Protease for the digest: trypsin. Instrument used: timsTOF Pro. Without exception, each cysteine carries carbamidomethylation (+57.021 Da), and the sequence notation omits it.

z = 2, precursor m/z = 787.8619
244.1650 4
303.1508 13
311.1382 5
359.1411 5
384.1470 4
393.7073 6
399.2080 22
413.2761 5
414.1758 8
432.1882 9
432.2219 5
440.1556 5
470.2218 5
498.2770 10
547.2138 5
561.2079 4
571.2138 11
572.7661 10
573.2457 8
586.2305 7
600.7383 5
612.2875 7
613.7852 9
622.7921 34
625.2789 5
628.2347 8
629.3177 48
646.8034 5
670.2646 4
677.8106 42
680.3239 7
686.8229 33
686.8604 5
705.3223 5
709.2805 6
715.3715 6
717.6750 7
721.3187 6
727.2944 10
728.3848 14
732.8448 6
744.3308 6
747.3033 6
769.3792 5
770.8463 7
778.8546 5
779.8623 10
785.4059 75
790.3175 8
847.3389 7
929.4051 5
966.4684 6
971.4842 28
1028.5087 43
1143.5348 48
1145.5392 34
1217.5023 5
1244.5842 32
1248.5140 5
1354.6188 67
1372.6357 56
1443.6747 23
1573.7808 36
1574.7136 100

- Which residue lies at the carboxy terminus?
  Arginine, R.

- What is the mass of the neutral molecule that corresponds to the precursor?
  Result 1573.709 Da; calc: (m/z − 1.00728) × 2.

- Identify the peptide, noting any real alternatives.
  MAQESGWGVMVSHR [99%]

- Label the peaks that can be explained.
  y3 +SHR = 399.2080 | y4 +V = 498.2770 | y5 +M = 629.3177 | y6 +V = 728.3848 | y7 +G = 785.4059 | y8 +W = 971.4842 | y9 +G = 1028.5087 | y11 +ES = 1244.5842 | y11^2+ = 622.7921 | y12 +Q = 1372.6357 | y12^2+ = 686.8229 | y13 +A = 1443.6747 | b5 = 547.2138 | b7 +GW = 790.3175 | b8 +G = 847.3389 | y5-NH3 = 612.2875 | y11-H2O^2+ = 613.7852 | y12-H2O = 1354.6188 | y12-H2O^2+ = 677.8106 | b6-H2O = 586.2305 | a3 = 303.1508 | parent-H2O^2+ = 778.8546 | parent = 1574.7136

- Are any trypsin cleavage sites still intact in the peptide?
  Count: 0.